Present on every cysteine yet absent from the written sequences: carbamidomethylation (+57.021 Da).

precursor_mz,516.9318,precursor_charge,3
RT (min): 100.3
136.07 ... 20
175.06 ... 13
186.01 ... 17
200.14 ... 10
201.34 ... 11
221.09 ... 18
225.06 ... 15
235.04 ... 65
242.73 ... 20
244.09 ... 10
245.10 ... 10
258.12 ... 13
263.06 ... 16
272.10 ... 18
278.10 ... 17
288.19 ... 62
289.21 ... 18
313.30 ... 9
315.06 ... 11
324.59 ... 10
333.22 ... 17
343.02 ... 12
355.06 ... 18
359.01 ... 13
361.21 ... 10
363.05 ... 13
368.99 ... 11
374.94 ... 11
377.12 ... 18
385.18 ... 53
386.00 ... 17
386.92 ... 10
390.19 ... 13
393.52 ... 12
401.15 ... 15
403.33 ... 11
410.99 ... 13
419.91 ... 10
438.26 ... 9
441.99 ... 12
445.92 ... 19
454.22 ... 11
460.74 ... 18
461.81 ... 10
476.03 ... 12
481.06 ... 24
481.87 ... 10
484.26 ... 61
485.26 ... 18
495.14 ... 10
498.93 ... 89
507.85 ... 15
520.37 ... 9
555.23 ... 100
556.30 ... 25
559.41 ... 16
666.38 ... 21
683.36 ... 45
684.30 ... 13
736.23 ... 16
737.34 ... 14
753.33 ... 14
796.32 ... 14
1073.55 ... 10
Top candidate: DFNVGGYIQAVLD(-h2o)R, 90%
Modified residues: dehydration on D13; Chemical formula: C70H105N19O21; Theoretical neutral mass: 1547.7732 Da; Error: +0.2 ppm; Intensity explained: 43%; Cleavages seen: 10 of 13; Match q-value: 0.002; Precursor neutral mass: 1547.774 Da; Order not fixed by the main ion series: D1-F2, G5-Y7
Identified fragments: Y immonium 136.07 | y_1 175.06 | a_2 235.04 | y_4 2+ 242.73 | b_2-H2O 245.10 | b_2 263.06 | y_2 272.10 | y_5 2+ 278.10 | b_3 377.12 | y_3 385.18 | y_3 isotope 386.00 | y_4 484.26 | y_4 isotope 485.26 | y_5 555.23 | y_5 isotope 556.30 | y_6 683.36 | y_6 isotope 684.30 | b_7 753.33 | y_10 1073.55

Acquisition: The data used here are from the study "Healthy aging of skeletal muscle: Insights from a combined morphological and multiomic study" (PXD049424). The sample was obtained from Homo sapiens. Conditions of this sample: material: skeletal muscle biopsy; clinical group: healthy (no neuromuscular disorder); extract: whole tissue protein lysate, tryptic digest. For digestion, trypsin was used. Tandem mass spectra were obtained on Orbitrap Fusion Lumos by means of HCD fragmentation. Low-resolution MS/MS; allow 0.5 m/z on fragment masses.